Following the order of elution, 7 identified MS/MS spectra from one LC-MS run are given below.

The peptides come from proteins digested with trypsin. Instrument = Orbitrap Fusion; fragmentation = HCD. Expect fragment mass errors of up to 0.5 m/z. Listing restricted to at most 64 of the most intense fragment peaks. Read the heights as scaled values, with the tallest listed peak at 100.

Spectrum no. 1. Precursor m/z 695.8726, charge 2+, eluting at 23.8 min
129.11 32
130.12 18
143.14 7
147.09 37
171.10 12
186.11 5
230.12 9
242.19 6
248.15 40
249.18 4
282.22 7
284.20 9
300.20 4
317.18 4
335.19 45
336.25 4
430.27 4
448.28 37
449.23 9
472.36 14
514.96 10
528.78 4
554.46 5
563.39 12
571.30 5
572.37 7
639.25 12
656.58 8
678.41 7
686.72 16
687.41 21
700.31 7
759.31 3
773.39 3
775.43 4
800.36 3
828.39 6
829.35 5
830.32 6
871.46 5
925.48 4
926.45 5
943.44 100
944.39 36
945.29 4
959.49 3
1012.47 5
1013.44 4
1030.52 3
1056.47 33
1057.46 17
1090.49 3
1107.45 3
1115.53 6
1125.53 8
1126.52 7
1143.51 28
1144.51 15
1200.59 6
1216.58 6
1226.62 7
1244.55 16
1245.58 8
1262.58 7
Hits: {"LGLMREQDISTK": 0.99}
Mods: none; Theoretical neutral mass: 1389.7286 Da; Order not shown by the fragments: M4-R5
Fragment assignments:
129.11 32 y1-H2O
130.12 18 unassigned
143.14 7 a2
147.09 37 y1
171.10 12 b2
186.11 5 unassigned
230.12 9 y2-H2O
242.19 6 unassigned
248.15 40 y2
249.18 4 unassigned
282.22 7 unassigned
284.20 9 b3
300.20 4 unassigned
317.18 4 y3-H2O
335.19 45 y3
336.25 4 unassigned
430.27 4 y4-H2O
448.28 37 y4
449.23 9 y4 isotope
472.36 14 b8^2+
514.96 10 unassigned
528.78 4 unassigned
554.46 5 unassigned
563.39 12 y5
571.30 5 b5
572.37 7 unassigned
639.25 12 y11^2+
656.58 8 unassigned
678.41 7 unassigned
686.72 16 p-H2O^2+
687.41 21 unassigned
700.31 7 b6
759.31 3 unassigned
773.39 3 unassigned
775.43 4 unassigned
800.36 3 unassigned
828.39 6 b7
829.35 5 unassigned
830.32 6 unassigned
871.46 5 unassigned
925.48 4 b8-H2O
926.45 5 b8-NH3
943.44 100 b8
944.39 36 b8 isotope
945.29 4 unassigned
959.49 3 y8-NH3
1012.47 5 unassigned
1013.44 4 unassigned
1030.52 3 unassigned
1056.47 33 b9
1057.46 17 b9 isotope
1090.49 3 y9-NH3
1107.45 3 y9
1115.53 6 a10
1125.53 8 b10-H2O
1126.52 7 unassigned
1143.51 28 b10
1144.51 15 b10 isotope
1200.59 6 unassigned
1216.58 6 a11
1226.62 7 b11-H2O
1244.55 16 b11
1245.58 8 b11 isotope
1262.58 7 unassigned

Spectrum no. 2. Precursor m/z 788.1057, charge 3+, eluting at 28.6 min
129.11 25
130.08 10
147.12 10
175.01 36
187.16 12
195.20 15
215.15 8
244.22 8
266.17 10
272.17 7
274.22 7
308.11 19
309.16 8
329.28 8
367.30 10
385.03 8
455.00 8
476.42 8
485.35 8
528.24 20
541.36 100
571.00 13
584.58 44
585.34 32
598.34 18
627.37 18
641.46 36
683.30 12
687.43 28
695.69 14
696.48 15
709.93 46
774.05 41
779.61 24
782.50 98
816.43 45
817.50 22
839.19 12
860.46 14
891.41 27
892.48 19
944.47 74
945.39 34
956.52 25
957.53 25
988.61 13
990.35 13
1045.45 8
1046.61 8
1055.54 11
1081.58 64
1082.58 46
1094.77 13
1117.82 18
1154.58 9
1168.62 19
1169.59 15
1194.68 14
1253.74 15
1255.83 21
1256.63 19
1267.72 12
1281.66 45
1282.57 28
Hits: {"KAAESRPAPFLIHQESNVIVR": 0.99}
Mods: none; Theoretical neutral mass: 2361.2917 Da; Order not shown by the fragments: A2-R6, P7-P9, S16-V18
Fragment assignments:
129.11 25 unassigned
130.08 10 unassigned
147.12 10 unassigned
175.01 36 y1
187.16 12 unassigned
195.20 15 unassigned
215.15 8 unassigned
244.22 8 unassigned
266.17 10 unassigned
272.17 7 unassigned
274.22 7 y2
308.11 19 unassigned
309.16 8 unassigned
329.28 8 unassigned
367.30 10 unassigned
385.03 8 unassigned
455.00 8 b9^2+
476.42 8 unassigned
485.35 8 unassigned
528.24 20 b10^2+
541.36 100 y9^2+
571.00 13 unassigned
584.58 44 b11^2+
585.34 32 unassigned
598.34 18 unassigned
627.37 18 unassigned
641.46 36 b12^2+
683.30 12 unassigned
687.43 28 y6
695.69 14 unassigned
696.48 15 unassigned
709.93 46 b13^2+
774.05 41 b14^2+
779.61 24 unassigned
782.50 98 unassigned
816.43 45 y7
817.50 22 y7 isotope
839.19 12 unassigned
860.46 14 y15^2+
891.41 27 b9-NH3
892.48 19 b9-NH3 isotope
944.47 74 y8
945.39 34 y8 isotope
956.52 25 unassigned
957.53 25 unassigned
988.61 13 b18^2+
990.35 13 unassigned
1045.45 8 b19^2+
1046.61 8 unassigned
1055.54 11 b10
1081.58 64 y9
1082.58 46 y9 isotope
1094.77 13 b20^2+
1117.82 18 y20^2+
1154.58 9 unassigned
1168.62 19 b11
1169.59 15 b11 isotope
1194.68 14 y10
1253.74 15 unassigned
1255.83 21 unassigned
1256.63 19 unassigned
1267.72 12 unassigned
1281.66 45 b12
1282.57 28 b12 isotope

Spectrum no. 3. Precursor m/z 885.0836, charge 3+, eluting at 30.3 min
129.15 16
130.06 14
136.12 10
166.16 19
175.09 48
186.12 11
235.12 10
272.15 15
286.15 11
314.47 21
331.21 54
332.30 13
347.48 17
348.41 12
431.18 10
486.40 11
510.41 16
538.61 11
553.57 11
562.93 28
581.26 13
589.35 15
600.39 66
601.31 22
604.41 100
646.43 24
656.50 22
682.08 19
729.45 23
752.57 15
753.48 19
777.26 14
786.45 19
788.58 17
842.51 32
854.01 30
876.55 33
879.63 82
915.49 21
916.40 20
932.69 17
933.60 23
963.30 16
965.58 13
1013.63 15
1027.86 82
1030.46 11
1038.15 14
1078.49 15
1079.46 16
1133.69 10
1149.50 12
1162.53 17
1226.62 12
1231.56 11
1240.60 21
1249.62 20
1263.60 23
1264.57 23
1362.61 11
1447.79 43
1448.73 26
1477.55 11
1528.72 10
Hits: {"AAEEQEALREFMAVMGTEEERAR": 0.90}
Mods: none; Theoretical neutral mass: 2652.2272 Da; Order not shown by the fragments: A1-E3, E4-A7, R9-A13, G16-A22
Fragment assignments:
129.15 16 unassigned
130.06 14 unassigned
136.12 10 unassigned
166.16 19 unassigned
175.09 48 y1
186.12 11 unassigned
235.12 10 unassigned
272.15 15 b3
286.15 11 unassigned
314.47 21 unassigned
331.21 54 unassigned
332.30 13 unassigned
347.48 17 unassigned
348.41 12 unassigned
431.18 10 unassigned
486.40 11 unassigned
510.41 16 unassigned
538.61 11 unassigned
553.57 11 unassigned
562.93 28 unassigned
581.26 13 unassigned
589.35 15 y10^2+
600.39 66 unassigned
601.31 22 unassigned
604.41 100 unassigned
646.43 24 unassigned
656.50 22 unassigned
682.08 19 unassigned
729.45 23 b7
752.57 15 unassigned
753.48 19 unassigned
777.26 14 unassigned
786.45 19 unassigned
788.58 17 b14^2+
842.51 32 b8
854.01 30 b15^2+
876.55 33 unassigned
879.63 82 unassigned
915.49 21 unassigned
916.40 20 unassigned
932.69 17 unassigned
933.60 23 unassigned
963.30 16 y16^2+
965.58 13 unassigned
1013.63 15 unassigned
1027.86 82 unassigned
1030.46 11 unassigned
1038.15 14 unassigned
1078.49 15 y9
1079.46 16 unassigned
1133.69 10 unassigned
1149.50 12 unassigned
1162.53 17 unassigned
1226.62 12 unassigned
1231.56 11 unassigned
1240.60 21 unassigned
1249.62 20 unassigned
1263.60 23 unassigned
1264.57 23 unassigned
1362.61 11 unassigned
1447.79 43 unassigned
1448.73 26 unassigned
1477.55 11 unassigned
1528.72 10 unassigned

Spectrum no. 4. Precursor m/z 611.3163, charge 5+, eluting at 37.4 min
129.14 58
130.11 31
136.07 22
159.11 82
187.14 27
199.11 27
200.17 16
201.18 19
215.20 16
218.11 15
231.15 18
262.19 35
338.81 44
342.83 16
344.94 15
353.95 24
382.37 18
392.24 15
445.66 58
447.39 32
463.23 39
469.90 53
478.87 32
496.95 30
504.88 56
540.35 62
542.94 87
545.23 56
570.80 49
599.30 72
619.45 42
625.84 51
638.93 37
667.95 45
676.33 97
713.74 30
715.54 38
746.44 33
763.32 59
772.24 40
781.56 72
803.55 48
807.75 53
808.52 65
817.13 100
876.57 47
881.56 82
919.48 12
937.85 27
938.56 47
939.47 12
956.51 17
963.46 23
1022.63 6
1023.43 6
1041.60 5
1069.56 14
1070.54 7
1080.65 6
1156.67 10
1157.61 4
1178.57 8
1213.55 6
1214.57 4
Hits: {"ADWQVRHDAVLEAGGLHIIGTERHESR": 0.99}
Mods: none; Theoretical neutral mass: 3051.5387 Da; Order not shown by the fragments: A1-D2, W3-H7, G20-E22, R23-E25, S26-R27
Fragment assignments:
129.14 58 unassigned
130.11 31 unassigned
136.07 22 unassigned
159.11 82 Imm-W
187.14 27 b2
199.11 27 unassigned
200.17 16 unassigned
201.18 19 unassigned
215.20 16 unassigned
218.11 15 unassigned
231.15 18 unassigned
262.19 35 y2
338.81 44 unassigned
342.83 16 y5^2+
344.94 15 unassigned
353.95 24 unassigned
382.37 18 unassigned
392.24 15 unassigned
445.66 58 unassigned
447.39 32 b7^2+
463.23 39 unassigned
469.90 53 unassigned
478.87 32 unassigned
496.95 30 unassigned
504.88 56 b8^2+
540.35 62 b9^2+
542.94 87 y9^2+
545.23 56 y15^3+
570.80 49 unassigned
599.30 72 unassigned
619.45 42 b17^3+
625.84 51 y17^3+
638.93 37 unassigned
667.95 45 y11^2+
676.33 97 unassigned
713.74 30 unassigned
715.54 38 unassigned
746.44 33 b13^2+
763.32 59 unassigned
772.24 40 unassigned
781.56 72 y14^2+
803.55 48 b15^2+
807.75 53 unassigned
808.52 65 unassigned
817.13 100 y15^2+
876.57 47 unassigned
881.56 82 y16^2+
919.48 12 b17-H2O^2+
937.85 27 y17^2+
938.56 47 unassigned
939.47 12 unassigned
956.51 17 y25^3+
963.46 23 unassigned
1022.63 6 unassigned
1023.43 6 unassigned
1041.60 5 b19^2+
1069.56 14 unassigned
1070.54 7 unassigned
1080.65 6 y20^2+
1156.67 10 unassigned
1157.61 4 unassigned
1178.57 8 b10
1213.55 6 unassigned
1214.57 4 unassigned

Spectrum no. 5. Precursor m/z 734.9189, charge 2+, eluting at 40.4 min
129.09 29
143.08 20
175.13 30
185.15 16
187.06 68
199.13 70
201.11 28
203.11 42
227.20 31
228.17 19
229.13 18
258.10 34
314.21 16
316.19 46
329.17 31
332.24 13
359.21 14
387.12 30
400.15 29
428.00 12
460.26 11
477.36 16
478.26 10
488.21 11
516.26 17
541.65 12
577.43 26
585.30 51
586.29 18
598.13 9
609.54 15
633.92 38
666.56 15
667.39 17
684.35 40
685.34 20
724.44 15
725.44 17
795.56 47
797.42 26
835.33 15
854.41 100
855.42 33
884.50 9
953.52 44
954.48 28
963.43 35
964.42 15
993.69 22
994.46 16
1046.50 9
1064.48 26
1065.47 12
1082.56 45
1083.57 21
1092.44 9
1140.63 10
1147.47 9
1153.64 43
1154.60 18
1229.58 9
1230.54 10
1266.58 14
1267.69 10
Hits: {"AMLAEVGLVGKAPGR": 0.99}
Mods: none; Theoretical neutral mass: 1467.8232 Da; Order not shown by the fragments: A1-M2, G10-K11, P13-R15
Fragment assignments:
129.09 29 unassigned
143.08 20 unassigned
175.13 30 y1 or a2
185.15 16 unassigned
187.06 68 unassigned
199.13 70 unassigned
201.11 28 unassigned
203.11 42 b2
227.20 31 unassigned
228.17 19 unassigned
229.13 18 unassigned
258.10 34 unassigned
314.21 16 unassigned
316.19 46 b3
329.17 31 y3
332.24 13 unassigned
359.21 14 a4
387.12 30 b4
400.15 29 y4
428.00 12 y9^2+
460.26 11 unassigned
477.36 16 y10^2+
478.26 10 unassigned
488.21 11 a5
516.26 17 b5
541.65 12 unassigned
577.43 26 y12^2+
585.30 51 y6
586.29 18 y6 isotope
598.13 9 unassigned
609.54 15 unassigned
633.92 38 y13^2+
666.56 15 unassigned
667.39 17 unassigned
684.35 40 y7
685.34 20 y7 isotope
724.44 15 unassigned
725.44 17 unassigned
795.56 47 unassigned
797.42 26 y8
835.33 15 unassigned
854.41 100 y9
855.42 33 y9 isotope
884.50 9 b9
953.52 44 y10
954.48 28 y10 isotope
963.43 35 unassigned
964.42 15 unassigned
993.69 22 unassigned
994.46 16 unassigned
1046.50 9 unassigned
1064.48 26 unassigned
1065.47 12 unassigned
1082.56 45 y11
1083.57 21 y11 isotope
1092.44 9 unassigned
1140.63 10 b12
1147.47 9 unassigned
1153.64 43 y12
1154.60 18 y12 isotope
1229.58 9 unassigned
1230.54 10 unassigned
1266.58 14 y13 or a14
1267.69 10 unassigned

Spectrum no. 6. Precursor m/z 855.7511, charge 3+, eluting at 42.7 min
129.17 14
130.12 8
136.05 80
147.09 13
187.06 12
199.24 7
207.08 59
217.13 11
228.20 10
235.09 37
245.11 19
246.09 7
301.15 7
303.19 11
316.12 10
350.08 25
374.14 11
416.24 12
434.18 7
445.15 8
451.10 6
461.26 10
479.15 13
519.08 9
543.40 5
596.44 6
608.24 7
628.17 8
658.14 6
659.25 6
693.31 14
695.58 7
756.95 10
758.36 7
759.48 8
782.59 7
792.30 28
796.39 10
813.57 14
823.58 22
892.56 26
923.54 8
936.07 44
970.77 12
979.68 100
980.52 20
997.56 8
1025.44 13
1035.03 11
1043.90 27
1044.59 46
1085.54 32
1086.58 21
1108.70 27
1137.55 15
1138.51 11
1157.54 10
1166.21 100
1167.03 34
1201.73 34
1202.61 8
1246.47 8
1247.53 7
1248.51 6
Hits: {"YADEESSASGVRIDPTQTQNLGVK": 0.99}
Mods: none; Theoretical neutral mass: 2564.2354 Da; Order not shown by the fragments: A8-S9, G10-D14, P15-Q17, T18-N20, G22-V23
Fragment assignments:
129.17 14 y1-H2O
130.12 8 unassigned
136.05 80 Imm-Y
147.09 13 y1
187.06 12 unassigned
199.24 7 unassigned
207.08 59 a2
217.13 11 b2-H2O
228.20 10 y2-H2O
235.09 37 b2
245.11 19 unassigned
246.09 7 unassigned
301.15 7 unassigned
303.19 11 y3
316.12 10 unassigned
350.08 25 b3
374.14 11 unassigned
416.24 12 y4
434.18 7 unassigned
445.15 8 unassigned
451.10 6 a4
461.26 10 unassigned
479.15 13 b4
519.08 9 unassigned
543.40 5 y10^2+
596.44 6 unassigned
608.24 7 b5
628.17 8 unassigned
658.14 6 unassigned
659.25 6 unassigned
693.31 14 unassigned
695.58 7 unassigned
756.95 10 unassigned
758.36 7 unassigned
759.48 8 y7
782.59 7 unassigned
792.30 28 unassigned
796.39 10 unassigned
813.57 14 y15^2+
823.58 22 unassigned
892.56 26 y17^2+
923.54 8 unassigned
936.07 44 y18^2+
970.77 12 unassigned
979.68 100 y19^2+
980.52 20 unassigned
997.56 8 unassigned
1025.44 13 unassigned
1035.03 11 y20-H2O^2+
1043.90 27 y20^2+
1044.59 46 unassigned
1085.54 32 y10
1086.58 21 y10 isotope
1108.70 27 y21^2+
1137.55 15 unassigned
1138.51 11 unassigned
1157.54 10 unassigned
1166.21 100 y22^2+
1167.03 34 unassigned
1201.73 34 y23^2+
1202.61 8 unassigned
1246.47 8 unassigned
1247.53 7 unassigned
1248.51 6 unassigned

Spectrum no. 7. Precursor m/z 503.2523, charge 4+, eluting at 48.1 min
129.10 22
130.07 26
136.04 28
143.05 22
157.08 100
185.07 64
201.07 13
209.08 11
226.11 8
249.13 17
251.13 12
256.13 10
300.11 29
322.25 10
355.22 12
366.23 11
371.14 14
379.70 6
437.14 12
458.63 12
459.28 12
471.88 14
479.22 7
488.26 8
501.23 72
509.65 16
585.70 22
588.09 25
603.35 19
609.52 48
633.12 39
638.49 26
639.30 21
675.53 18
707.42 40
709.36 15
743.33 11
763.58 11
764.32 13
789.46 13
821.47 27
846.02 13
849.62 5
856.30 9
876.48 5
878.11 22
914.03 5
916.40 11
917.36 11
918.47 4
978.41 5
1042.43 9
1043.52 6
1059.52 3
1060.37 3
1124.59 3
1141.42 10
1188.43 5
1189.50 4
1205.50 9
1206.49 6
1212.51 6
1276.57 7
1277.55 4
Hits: {"LAALDLHAYWM(ox)AHPQEK": 0.99}
Mods: oxidation on M11; Theoretical neutral mass: 2008.9829 Da; Order not shown by the fragments: P14-K17
Fragment assignments:
129.10 22 y1-H2O
130.07 26 y1-NH3
136.04 28 Imm-Y
143.05 22 unassigned
157.08 100 a2
185.07 64 b2
201.07 13 unassigned
209.08 11 unassigned
226.11 8 unassigned
249.13 17 unassigned
251.13 12 y4^2+
256.13 10 b3
300.11 29 unassigned
322.25 10 unassigned
355.22 12 y6^2+
366.23 11 unassigned
371.14 14 unassigned
379.70 6 unassigned
437.14 12 unassigned
458.63 12 unassigned
459.28 12 unassigned
471.88 14 y11^3+
479.22 7 unassigned
488.26 8 unassigned
501.23 72 y4
509.65 16 y12^3+
585.70 22 y14^3+
588.09 25 unassigned
603.35 19 y9^2+
609.52 48 y15^3+
633.12 39 y16^3+
638.49 26 y5
639.30 21 unassigned
675.53 18 unassigned
707.42 40 y11^2+
709.36 15 y6
743.33 11 unassigned
763.58 11 unassigned
764.32 13 y12^2+
789.46 13 unassigned
821.47 27 y13^2+
846.02 13 unassigned
849.62 5 unassigned
856.30 9 y7
876.48 5 unassigned
878.11 22 y14^2+
914.03 5 unassigned
916.40 11 unassigned
917.36 11 unassigned
918.47 4 unassigned
978.41 5 unassigned
1042.43 9 y8
1043.52 6 y8 isotope
1059.52 3 unassigned
1060.37 3 unassigned
1124.59 3 unassigned
1141.42 10 unassigned
1188.43 5 y9-NH3
1189.50 4 y9-NH3 isotope
1205.50 9 y9
1206.49 6 y9 isotope
1212.51 6 unassigned
1276.57 7 y10
1277.55 4 y10 isotope